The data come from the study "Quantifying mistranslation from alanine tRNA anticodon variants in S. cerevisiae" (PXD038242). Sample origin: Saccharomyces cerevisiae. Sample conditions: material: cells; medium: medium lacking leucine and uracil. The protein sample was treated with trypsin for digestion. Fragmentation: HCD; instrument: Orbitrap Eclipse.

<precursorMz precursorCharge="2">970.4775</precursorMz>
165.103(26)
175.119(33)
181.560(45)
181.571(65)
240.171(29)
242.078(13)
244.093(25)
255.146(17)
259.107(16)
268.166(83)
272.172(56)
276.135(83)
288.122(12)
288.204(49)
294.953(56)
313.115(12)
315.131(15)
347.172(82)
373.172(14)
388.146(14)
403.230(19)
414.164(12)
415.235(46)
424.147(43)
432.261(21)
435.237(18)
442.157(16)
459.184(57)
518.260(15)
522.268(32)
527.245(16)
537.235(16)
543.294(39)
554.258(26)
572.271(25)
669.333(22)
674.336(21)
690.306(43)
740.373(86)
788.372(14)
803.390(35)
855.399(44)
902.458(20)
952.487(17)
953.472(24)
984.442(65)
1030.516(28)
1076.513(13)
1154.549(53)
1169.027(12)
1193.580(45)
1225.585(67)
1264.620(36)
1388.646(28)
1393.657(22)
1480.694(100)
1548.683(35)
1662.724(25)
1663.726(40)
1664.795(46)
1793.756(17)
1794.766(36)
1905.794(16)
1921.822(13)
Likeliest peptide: FQAISEAYQVLGDDDLR (0.99)
PTMs: none
Organism: Saccharomyces cerevisiae
Measured neutral mass: 1938.940 Da
Order not fixed by the main ion series: F1-Q2, G12-D13
What each peak is:
y13: 1480.694
b2: 276.135
b3: 347.172
y2: 288.204
y10: 1193.580
y6: 690.306
y11: 1264.620
y7: 803.390
y1: 175.119
y9: 1030.516
y12: 1393.657
y8: 902.458
y3: 403.230
b2-NH3: 259.107
y4: 518.260
int SEA: 288.122